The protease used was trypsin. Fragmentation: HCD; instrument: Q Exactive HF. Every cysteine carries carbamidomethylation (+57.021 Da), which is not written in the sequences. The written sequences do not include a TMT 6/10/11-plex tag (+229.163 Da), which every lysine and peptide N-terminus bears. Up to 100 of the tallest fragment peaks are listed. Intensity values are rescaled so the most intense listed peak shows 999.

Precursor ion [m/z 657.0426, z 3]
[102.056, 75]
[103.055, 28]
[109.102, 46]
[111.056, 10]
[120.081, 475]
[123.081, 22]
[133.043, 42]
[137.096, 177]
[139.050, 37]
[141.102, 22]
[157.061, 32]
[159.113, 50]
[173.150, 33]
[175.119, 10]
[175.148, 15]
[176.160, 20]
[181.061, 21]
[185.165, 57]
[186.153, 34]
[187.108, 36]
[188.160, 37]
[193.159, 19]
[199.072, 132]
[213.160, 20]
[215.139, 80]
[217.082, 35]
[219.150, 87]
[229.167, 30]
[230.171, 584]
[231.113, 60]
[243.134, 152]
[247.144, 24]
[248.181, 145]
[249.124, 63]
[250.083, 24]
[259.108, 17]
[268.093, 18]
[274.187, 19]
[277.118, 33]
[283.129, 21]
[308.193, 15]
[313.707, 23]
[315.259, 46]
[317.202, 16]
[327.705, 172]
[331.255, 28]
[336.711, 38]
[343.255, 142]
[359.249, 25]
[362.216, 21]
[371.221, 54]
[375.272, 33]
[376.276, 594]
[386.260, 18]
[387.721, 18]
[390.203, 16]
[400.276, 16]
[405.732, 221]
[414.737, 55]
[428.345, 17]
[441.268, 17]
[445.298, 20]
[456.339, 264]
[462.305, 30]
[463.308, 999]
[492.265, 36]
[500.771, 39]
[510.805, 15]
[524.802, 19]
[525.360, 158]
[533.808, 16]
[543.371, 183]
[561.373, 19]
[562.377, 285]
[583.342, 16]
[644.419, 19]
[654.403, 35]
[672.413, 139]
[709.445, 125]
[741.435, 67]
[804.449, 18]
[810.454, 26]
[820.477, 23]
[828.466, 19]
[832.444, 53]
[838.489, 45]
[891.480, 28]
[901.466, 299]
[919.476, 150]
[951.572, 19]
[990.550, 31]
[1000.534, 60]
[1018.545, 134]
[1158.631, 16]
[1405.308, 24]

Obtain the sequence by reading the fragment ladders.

Neutral mass 1968.106 Da (precursor m/z 657.0426, 3+).

y ladder as read from the C-terminus, with water plus a proton (19.018) as the base:
y1 376.276: +357.258 = K(+229.16)
y2 463.308: +87.032 = S
y3 562.377: +99.069 = V
y4 709.445: +147.068 = F
y5 838.489: +129.044 = E
y6 951.572: +113.083 = L/I
From the final y ion to the full peptide (MH+): 1017.54 = a gap (residues unknown)

b series read N-terminus first; origin at a proton (1.007):
b1 343.255: +342.248 = L/I with the terminal +229.16
b2 456.339: +113.084 = L/I
b3 543.371: +87.032 = S
b4 672.413: +129.042 = E
b5 832.444: +160.031 = C(+57.02)
b6 919.476: +87.032 = S
b7 1018.545: +99.069 = V

Result: LLSECSVIEFVSK, 1968.101 Da (calculated). These steps cannot tell L from I.

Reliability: very strong
Peak identities:
ion	m/z
imm(E)	102.056
imm(F)	120.081
imm(C(cam))	133.043
SV-CO internal	159.113
VI-CO internal	185.165
SV internal	187.108
SE-H2O internal	199.072
VI internal	213.160
IE-CO internal	215.139
SE internal	217.082
FV-CO internal	219.150
tag ion	230.171
IE internal	243.134
FV internal	247.144
EF-CO internal	249.124
EF-H2O internal	259.108
EF internal	277.118
a1	315.259
b1	343.255
y1-NH3	359.249
y1	376.276
IEF internal	390.203
a2	428.345
y2-H2O	445.298
b2	456.339
y2	463.308
b3-H2O	525.360
b3	543.371
y3	562.377
a4	644.419
b4-H2O	654.403
b4	672.413
y4	709.445
a5	804.449
y5-H2O	820.477
b5	832.444
y5	838.489
a6	891.480
b6-H2O	901.466
b6	919.476
y6	951.572
a7	990.550
b7-H2O	1000.534
b7	1018.545